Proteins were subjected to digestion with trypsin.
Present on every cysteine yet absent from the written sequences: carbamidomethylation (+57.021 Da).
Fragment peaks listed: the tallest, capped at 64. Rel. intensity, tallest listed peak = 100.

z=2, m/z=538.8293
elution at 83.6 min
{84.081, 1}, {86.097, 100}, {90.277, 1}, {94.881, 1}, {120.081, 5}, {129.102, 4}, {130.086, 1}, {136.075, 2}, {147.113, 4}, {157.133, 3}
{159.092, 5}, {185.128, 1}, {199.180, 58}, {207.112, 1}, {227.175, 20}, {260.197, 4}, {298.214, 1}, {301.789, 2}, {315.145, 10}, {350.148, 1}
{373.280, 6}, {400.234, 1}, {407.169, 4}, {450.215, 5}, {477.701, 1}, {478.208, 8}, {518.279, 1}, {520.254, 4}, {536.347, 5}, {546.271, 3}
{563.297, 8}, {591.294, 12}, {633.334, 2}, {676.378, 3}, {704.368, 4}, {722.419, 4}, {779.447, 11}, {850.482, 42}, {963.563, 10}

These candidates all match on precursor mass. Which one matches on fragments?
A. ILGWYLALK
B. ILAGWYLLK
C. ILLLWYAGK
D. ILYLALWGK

Selected: B, ILAGWYLLK. Matched ions (b and y): 6 for A, 11 for B, 4 for C and 4 for D.

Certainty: 99%
Annotated peaks:
m/z 84.081: imm. K-NH3
m/z 86.097: imm. L/I
m/z 129.102: y1-H2O
m/z 130.086: y1-NH3
m/z 136.075: imm. Y
m/z 147.113: y1
m/z 157.133: int(LA-CO)
m/z 159.092: imm. W
m/z 185.128: int(LA)
m/z 199.180: a2
m/z 227.175: b2
m/z 260.197: y2
m/z 298.214: b3
m/z 315.145: int(AGW)
m/z 350.148: int(WY)
m/z 373.280: y3
m/z 407.169: int(GWY)
m/z 478.208: int(AGWY)
m/z 520.254: int(GWYL)
m/z 536.347: y4
m/z 676.378: a6
m/z 704.368: b6
m/z 722.419: y5
m/z 779.447: y6
m/z 850.482: y7
m/z 963.563: y8